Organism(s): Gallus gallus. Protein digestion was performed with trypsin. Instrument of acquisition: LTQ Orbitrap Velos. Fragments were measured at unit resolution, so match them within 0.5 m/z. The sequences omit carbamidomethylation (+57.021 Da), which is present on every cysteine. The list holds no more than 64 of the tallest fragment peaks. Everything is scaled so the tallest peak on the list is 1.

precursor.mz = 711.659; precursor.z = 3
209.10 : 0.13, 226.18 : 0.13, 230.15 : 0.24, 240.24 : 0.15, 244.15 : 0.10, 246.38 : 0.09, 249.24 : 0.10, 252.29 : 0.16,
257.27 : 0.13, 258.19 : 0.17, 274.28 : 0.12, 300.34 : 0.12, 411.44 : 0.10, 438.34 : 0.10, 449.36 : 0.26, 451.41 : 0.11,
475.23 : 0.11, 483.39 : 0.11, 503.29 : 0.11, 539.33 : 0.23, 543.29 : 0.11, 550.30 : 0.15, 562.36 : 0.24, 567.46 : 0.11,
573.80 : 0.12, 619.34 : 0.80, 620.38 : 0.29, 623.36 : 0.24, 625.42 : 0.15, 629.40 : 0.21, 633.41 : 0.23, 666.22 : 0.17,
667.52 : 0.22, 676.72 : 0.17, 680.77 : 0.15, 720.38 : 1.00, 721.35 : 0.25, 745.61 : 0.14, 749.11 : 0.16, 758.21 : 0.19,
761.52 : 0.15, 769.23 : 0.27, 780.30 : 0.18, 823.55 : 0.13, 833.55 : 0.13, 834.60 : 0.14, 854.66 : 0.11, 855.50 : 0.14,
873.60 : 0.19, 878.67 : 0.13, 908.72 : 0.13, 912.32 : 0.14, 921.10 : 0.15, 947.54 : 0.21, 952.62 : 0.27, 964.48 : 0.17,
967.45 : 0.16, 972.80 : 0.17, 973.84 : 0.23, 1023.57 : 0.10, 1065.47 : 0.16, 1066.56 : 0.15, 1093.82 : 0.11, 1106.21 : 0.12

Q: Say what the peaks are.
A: 230.15 = b2 | 449.36 = y3 | 562.36 = y4 | 619.34 = y5 | 720.38 = y6 | 721.35 = y6 isotope | 780.30 = b6 | 833.55 = y7 | 947.54 = y8 | 952.62 = y15++

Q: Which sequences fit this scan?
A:
- TQSFCRNEYNLTGLCNR | 99%

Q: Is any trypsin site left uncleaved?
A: Uncut after R6; total 1.

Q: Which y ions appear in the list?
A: y3, y4, y5, y6, y7, y8 and y15.

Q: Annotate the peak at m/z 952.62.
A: What appears at m/z 952.62 is y15++, namely the last 15 residues (SFCRNEYNLTGLCNR), charge 2+.

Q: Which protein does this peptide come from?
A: Protein MAK16 homolog (MAK16, A0A8V0Z2I9), residues 25 to 41.